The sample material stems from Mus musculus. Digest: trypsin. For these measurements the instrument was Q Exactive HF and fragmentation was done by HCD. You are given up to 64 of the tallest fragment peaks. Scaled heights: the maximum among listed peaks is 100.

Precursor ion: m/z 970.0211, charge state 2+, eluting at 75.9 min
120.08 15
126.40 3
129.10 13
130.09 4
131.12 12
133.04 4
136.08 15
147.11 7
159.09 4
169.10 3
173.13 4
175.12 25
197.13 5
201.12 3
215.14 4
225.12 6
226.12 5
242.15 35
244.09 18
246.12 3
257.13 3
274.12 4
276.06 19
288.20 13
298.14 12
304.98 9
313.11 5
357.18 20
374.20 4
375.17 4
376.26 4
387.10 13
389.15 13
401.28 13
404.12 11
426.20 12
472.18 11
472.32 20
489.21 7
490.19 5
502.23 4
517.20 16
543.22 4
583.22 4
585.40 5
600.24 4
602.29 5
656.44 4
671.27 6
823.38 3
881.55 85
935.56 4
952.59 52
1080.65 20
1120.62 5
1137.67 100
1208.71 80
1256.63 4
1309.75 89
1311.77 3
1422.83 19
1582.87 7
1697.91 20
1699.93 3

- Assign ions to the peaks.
  * 175.12 = y1+ +R
* 288.20 = y2+ +L
* 401.28 = y3+ +L
* 472.32 = y4+ +A
* 585.40 = y5+ +L
* 656.44 = y6+ +A
* 881.55 = y8+ +PQ
* 952.59 = y9+ +A
* 1080.65 = y10+ +Q
* 1137.67 = y11+ +G
* 1208.71 = y12+ +A
* 1309.75 = y13+ +T
* 1422.83 = y14+ +L
* 1582.87 = y15+ +C[Carbamidomethyl]
* 1697.91 = y16+ +D
* 242.15 = b2+ +IQ
* 357.18 = b3+ +D
* 517.20 = b4+ +C[Carbamidomethyl]
* 935.56 = y9-NH3+
* 225.12 = b2-NH3+
* 489.21 = a4+
* 169.10 = internal AP
* 197.13 = internal LT-H2O
* 215.14 = internal LT
* 226.12 = internal PQ
* 244.09 = internal QD
* 246.12 = internal C[Carbamidomethyl]L-CO
* 274.12 = internal C[Carbamidomethyl]L
* 276.06 = internal DC[Carbamidomethyl]
* 375.17 = internal C[Carbamidomethyl]LT
* 389.15 = internal DC[Carbamidomethyl]L
* 404.12 = internal QDC[Carbamidomethyl]
* 490.19 = internal DC[Carbamidomethyl]LT
* 133.04 = Imm-C(cam)

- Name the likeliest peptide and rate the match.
  1. IQDC[Carbamidomethyl]LTAGQAPQALALLR (99%)

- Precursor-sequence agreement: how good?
  Calc. m/z 970.0251, error -4.1 ppm.

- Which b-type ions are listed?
  b2, b3 and b4.